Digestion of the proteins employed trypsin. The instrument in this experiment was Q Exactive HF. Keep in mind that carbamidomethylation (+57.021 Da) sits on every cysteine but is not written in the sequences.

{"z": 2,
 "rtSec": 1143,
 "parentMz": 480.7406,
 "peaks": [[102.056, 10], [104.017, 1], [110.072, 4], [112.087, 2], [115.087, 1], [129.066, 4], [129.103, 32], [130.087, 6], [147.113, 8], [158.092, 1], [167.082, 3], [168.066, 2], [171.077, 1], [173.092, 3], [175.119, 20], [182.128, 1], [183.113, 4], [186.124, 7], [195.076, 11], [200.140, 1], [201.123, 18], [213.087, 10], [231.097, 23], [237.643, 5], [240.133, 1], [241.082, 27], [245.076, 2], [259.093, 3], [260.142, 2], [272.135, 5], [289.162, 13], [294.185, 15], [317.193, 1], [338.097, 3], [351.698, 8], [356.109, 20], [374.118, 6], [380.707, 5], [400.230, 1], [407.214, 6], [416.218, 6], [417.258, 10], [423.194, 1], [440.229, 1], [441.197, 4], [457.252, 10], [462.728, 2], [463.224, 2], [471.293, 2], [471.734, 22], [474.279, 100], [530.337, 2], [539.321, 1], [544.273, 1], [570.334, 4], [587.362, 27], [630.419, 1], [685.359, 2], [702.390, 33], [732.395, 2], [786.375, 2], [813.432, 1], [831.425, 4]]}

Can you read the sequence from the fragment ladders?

Neutral mass 959.467 Da (precursor m/z 480.7406, 2+).

Reading the y ions from the C-terminus, with water plus a proton (19.018) as the start:
y1 175.119: +156.101 = R
y2 289.162: +114.043 = N
y3 417.258: +128.096 = K
y4 474.279: +57.021 = G
y5 587.362: +113.083 = L/I
y6 702.390: +115.028 = D
y7 831.425: +129.035 = E
Last y ion to MH+: 129.05 = E

b ions, from the N-terminus, starting at a proton (1.007):
b2 259.093: +258.086 = a gap consistent with E + E
b3 374.118: +115.025 = D

Match = EEDIGKNR, mass (calc.) = 959.467 Da. The mass differences alone cannot distinguish L from I.

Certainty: 99%
Annotation: 474.279 y4, 702.390 y6, 587.362 y5, 241.082 b2-H2O, 231.097 a2, 471.734 prec-H2O^2, 356.109 b3-H2O, 175.119 y1, 294.185 y5^2, 289.162 y2, 457.252 y4-NH3, 102.056 a1, 417.258 y3, 351.698 y6^2, 186.124 GK internal, 374.118 b3, 407.214 y7-H2O^2, 416.218 y7^2, 272.135 y2-NH3, 237.643 y4^2, 570.334 y5-NH3, 831.425 y7, 259.093 b2, 685.359 y6-NH3, 112.087 imm(R-NH3), 245.076 ED internal, 158.092 y1-NH3, 400.230 y3-NH3